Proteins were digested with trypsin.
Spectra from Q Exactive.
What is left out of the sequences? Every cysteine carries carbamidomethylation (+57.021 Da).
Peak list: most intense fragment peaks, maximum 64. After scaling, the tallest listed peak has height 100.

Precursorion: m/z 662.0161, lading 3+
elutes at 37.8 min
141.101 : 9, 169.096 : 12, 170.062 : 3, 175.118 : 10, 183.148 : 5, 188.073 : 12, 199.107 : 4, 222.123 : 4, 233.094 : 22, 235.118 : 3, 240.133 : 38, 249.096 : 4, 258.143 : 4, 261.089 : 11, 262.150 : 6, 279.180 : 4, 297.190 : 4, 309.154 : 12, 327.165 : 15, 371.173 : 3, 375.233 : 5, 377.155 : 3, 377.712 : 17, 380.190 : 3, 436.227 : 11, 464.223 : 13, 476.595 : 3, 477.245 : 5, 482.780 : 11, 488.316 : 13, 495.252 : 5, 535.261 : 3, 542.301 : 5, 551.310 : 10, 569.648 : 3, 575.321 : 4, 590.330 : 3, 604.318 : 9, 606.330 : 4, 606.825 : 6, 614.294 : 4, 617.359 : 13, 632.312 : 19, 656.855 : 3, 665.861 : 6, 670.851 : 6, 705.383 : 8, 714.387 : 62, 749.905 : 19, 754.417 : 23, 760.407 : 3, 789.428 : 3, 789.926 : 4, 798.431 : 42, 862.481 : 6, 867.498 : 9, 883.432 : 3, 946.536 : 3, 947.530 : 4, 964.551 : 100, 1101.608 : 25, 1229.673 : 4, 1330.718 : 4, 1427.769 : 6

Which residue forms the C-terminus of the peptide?
That is arginine (R).

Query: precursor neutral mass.
(m/z − 1.00728) × 3 = 1983.026 Da.

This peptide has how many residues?
The peptide is 17 residues long.

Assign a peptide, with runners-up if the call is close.
MEKPAPTQHPIHELLSR (prob. 99%)

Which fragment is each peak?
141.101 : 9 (int(PA-CO)), 169.096 : 12 (int(PA)), 170.062 : 3 (?), 175.118 : 10 (y1), 183.148 : 5 (?), 188.073 : 12 (?), 199.107 : 4 (int(PT)), 222.123 : 4 (?), 233.094 : 22 (a2), 235.118 : 3 (int(HP)), 240.133 : 38 (int(EK-H2O)), 249.096 : 4 (?), 258.143 : 4 (int(EK)), 261.089 : 11 (b2), 262.150 : 6 (y2), 279.180 : 4 (?), 297.190 : 4 (int(KPA)), 309.154 : 12 (int(PTQ-H2O)), 327.165 : 15 (int(PTQ)), 371.173 : 3 (b3-H2O), 375.233 : 5 (y3), 377.155 : 3 (?), 377.712 : 17 (y6(2+)), 380.190 : 3 (int(IHE)), 436.227 : 11 (?), 464.223 : 13 (int(PTQH)), 476.595 : 3 (?), 477.245 : 5 (int(PIHE)), 482.780 : 11 (y8(2+)), 488.316 : 13 (y4), 495.252 : 5 (int(PAPTQ)), 535.261 : 3 (?), 542.301 : 5 (y9-H2O(2+)), 551.310 : 10 (y9(2+)), 569.648 : 3 (?), 575.321 : 4 (y15(3+)), 590.330 : 3 (int(PIHEL)), 604.318 : 9 (?), 606.330 : 4 (y10-H2O(2+)), 606.825 : 6 (y10-NH3(2+)), 614.294 : 4 (?), 617.359 : 13 (y5), 632.312 : 19 (int(PAPTQH)), 656.855 : 3 (y11-H2O(2+)), 665.861 : 6 (y11(2+)), 670.851 : 6 (?), 705.383 : 8 (y12-H2O(2+)), 714.387 : 62 (y12(2+)), 749.905 : 19 (y13(2+)), 754.417 : 23 (y6), 760.407 : 3 (?), 789.428 : 3 (y14-H2O(2+)), 789.926 : 4 (y14-H2O(2+) 13C), 798.431 : 42 (y14(2+)), 862.481 : 6 (y15(2+)), 867.498 : 9 (y7), 883.432 : 3 (b8), 946.536 : 3 (y8-H2O), 947.530 : 4 (y8-NH3), 964.551 : 100 (y8), 1101.608 : 25 (y9), 1229.673 : 4 (y10), 1330.718 : 4 (y11), 1427.769 : 6 (y12)